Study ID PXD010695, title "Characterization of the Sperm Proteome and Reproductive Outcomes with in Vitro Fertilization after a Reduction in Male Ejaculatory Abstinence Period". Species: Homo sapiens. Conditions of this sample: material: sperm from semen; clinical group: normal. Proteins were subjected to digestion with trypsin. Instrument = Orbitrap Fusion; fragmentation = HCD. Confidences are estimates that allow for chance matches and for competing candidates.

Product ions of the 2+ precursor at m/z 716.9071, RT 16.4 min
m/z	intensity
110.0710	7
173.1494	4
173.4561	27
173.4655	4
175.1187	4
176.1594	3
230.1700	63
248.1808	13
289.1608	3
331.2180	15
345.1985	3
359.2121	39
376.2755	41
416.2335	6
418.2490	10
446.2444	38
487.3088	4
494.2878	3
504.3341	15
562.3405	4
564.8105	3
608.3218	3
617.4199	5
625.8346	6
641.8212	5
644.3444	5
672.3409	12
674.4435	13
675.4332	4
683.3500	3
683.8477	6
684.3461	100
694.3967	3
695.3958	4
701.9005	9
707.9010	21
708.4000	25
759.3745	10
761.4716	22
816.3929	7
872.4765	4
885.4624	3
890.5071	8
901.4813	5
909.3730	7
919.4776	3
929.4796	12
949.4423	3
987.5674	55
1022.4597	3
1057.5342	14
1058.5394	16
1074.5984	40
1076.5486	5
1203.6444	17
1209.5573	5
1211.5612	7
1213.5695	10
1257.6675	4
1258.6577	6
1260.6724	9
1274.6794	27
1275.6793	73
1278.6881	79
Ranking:
1) (tmt)-ESPESGLQK(tmt), 0.99
Elemental formula: C56[13C]8H107N13[15N]2O21; Monoisotopic mass: 1431.7975 Da; Cleavages seen: 8 of 8; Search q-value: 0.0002; Protein: Leucine-rich repeat-containing protein 34 (LRRC34, Q8IZ02); Residues the ladder does not order: none
Peaks accounted for: {"230.1700": "whole tag", "331.2180": "a(1)", "359.2121": "b(1)", "376.2755": "y(1)", "418.2490": "a(2)", "446.2444": "b(2)", "487.3088": "y(2)-NH3", "494.2878": "y(7)++", "504.3341": "y(2)", "617.4199": "y(3)", "644.3444": "a(4)", "672.3409": "b(4)", "674.4435": "y(4)", "707.9010": "precursor-H2O++", "708.4000": "precursor-NH3++", "759.3745": "b(5)", "761.4716": "y(5)", "816.3929": "b(6)", "890.5071": "y(6)", "901.4813": "a(7)", "929.4796": "b(7)", "987.5674": "y(7)", "1057.5342": "b(8)", "1058.5394": "b(8) isotope", "1074.5984": "y(8)"}